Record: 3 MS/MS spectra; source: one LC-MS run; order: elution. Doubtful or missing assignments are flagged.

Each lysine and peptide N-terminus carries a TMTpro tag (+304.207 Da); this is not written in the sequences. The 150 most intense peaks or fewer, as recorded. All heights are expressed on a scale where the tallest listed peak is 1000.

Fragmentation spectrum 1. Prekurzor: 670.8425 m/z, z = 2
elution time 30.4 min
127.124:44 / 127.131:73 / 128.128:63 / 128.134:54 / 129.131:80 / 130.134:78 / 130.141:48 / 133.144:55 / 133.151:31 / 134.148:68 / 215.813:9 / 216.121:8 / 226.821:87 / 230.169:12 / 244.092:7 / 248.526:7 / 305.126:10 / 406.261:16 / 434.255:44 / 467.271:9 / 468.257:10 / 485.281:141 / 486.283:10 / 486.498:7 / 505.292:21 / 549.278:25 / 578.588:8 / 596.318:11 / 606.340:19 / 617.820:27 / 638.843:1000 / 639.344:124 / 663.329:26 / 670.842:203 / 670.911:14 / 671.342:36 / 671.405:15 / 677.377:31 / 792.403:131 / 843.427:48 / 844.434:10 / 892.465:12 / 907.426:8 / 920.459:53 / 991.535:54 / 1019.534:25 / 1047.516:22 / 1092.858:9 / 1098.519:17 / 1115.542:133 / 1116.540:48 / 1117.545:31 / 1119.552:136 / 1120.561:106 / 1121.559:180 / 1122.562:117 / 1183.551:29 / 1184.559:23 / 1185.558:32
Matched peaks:
mz,ion
127.12,reporter
127.13,reporter
128.13,reporter
128.13,reporter
129.13,reporter
130.13,reporter
130.14,reporter
133.14,reporter
133.15,reporter
134.15,reporter
305.13,y2-17
406.26,a1
434.26,b1
485.28,y4-64
486.28,y4-64 M+1
505.29,b2
549.28,y4
606.34,b3
638.84,parent-64^2
639.34,parent-64^2 M+1
670.84,parent^2
671.34,y6-64
677.38,b4
792.40,b5
843.43,y8-64
844.43,y8-64 M+1
892.47,a6
907.43,y8
920.46,b6
991.54,a7
1019.53,b7
Ranking:
* EATADQVM[Oxidation]R [0.99]

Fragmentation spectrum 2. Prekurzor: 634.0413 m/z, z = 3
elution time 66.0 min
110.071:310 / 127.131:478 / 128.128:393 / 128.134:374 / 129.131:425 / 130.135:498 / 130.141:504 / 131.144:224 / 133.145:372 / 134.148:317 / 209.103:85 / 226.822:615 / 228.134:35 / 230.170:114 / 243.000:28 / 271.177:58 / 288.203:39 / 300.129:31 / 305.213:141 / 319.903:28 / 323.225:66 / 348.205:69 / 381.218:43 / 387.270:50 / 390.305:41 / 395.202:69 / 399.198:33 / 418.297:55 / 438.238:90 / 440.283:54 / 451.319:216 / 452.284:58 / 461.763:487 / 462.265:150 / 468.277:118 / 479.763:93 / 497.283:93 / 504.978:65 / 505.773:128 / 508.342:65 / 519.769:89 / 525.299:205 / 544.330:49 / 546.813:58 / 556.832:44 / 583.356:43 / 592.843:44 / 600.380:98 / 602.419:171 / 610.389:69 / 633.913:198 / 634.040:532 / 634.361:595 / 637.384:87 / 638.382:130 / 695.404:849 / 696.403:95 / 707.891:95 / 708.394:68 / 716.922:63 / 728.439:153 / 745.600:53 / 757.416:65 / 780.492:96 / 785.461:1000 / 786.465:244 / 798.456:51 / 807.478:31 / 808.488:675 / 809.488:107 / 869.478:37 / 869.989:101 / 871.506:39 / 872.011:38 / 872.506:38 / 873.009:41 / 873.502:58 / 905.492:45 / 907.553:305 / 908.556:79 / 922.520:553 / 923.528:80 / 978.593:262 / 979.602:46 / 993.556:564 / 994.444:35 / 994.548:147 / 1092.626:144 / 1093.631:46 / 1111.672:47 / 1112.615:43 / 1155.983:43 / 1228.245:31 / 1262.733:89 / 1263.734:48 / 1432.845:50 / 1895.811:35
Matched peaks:
mz,ion
110.07,immonium H
127.13,reporter
128.13,reporter
128.13,reporter
129.13,reporter
130.14,reporter
130.14,reporter
131.14,reporter
133.15,reporter
134.15,reporter
209.10,internal-AH
228.13,internal-GIG
271.18,y2-17
288.20,y2
300.13,internal-GQN
305.21,whole tag
387.27,y3
399.20,internal-GQNV
440.28,a1
461.76,y8^2
462.27,y8^2 M+1
468.28,b1
497.28,y9^2
525.30,b2
546.81,y10^2
583.36,y5-17
600.38,y5
610.39,a3
634.04,parent^3
638.38,b3
695.40,b4
696.40,b4 M+1
707.89,b11^2
708.39,b11^2 M+1
716.92,y14^2
728.44,y6
780.49,a5
785.46,y7
786.47,y7 M+1
808.49,b5
809.49,b5 M+1
905.49,y8-17
907.55,b6
908.56,b6 M+1
922.52,y8
923.53,y8 M+1
978.59,b7
979.60,b7 M+1
993.56,y9
1092.63,y10
1093.63,y10 M+1
1262.73,y12
1263.73,y12 M+1
1432.85,y14
Ranking:
* YGIGLVAHGQNVVIR [0.75]
* YGLGLVAHGQNVVIR [0.25]

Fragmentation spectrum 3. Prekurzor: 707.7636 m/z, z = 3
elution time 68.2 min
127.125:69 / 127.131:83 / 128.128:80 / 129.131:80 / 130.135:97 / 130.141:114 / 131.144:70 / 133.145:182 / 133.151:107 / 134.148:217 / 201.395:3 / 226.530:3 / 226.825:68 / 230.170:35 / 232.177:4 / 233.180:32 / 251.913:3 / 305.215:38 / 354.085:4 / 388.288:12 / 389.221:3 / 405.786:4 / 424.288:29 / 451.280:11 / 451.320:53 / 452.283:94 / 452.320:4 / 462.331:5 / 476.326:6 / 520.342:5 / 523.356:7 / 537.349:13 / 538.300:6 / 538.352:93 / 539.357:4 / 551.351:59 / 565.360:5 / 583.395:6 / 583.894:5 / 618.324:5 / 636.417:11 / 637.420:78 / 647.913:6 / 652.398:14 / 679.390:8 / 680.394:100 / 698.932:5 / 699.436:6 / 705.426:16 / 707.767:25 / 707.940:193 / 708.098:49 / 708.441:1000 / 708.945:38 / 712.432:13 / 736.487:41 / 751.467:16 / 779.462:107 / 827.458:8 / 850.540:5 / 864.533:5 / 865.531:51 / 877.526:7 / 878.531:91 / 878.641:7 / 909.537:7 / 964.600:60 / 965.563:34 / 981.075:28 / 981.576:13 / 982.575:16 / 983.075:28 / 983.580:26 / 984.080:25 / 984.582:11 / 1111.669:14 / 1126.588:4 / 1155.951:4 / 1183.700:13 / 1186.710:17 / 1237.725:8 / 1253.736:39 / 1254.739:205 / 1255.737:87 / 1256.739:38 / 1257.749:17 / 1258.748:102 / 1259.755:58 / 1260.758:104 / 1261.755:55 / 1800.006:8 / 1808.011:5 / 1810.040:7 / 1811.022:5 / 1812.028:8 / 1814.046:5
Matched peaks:
mz,ion
127.13,reporter
127.13,reporter
128.13,reporter
129.13,reporter
130.14,reporter
130.14,reporter
131.14,reporter
133.15,reporter
133.15,reporter
134.15,reporter
305.22,whole tag
451.32,y1
452.32,y1 M+1
476.33,b3^2
565.36,y2
583.40,b5^2
583.89,b5^2 M+1
647.91,b6^2
705.43,b7^2
707.77,parent^3
708.10,parent^3 M+1
712.43,y3
827.46,y4
Ranking:
* KTITLEDFNK [0.90]
Further peaks fit a co-eluting peptide: FVEVVSK/2 at m/z 708.44, with y2 538.35, b2 551.35, y3 637.42, b3 680.39, y4 736.49, b4 779.46, y5 865.53, b5 878.53, y6 964.60, b6 965.56

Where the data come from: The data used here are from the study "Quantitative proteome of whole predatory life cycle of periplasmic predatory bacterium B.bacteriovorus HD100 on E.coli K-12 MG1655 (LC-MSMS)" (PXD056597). Sample from Bdellovibrio bacteriovorus HD100. Conditions of this sample: strain: HD100 and K-12 MG1655; material: cell pellet; genotype: wild type; medium: Ca/HEPES buffer. Proteins were subjected to digestion with trypsin. Data were collected on Orbitrap Fusion Lumos.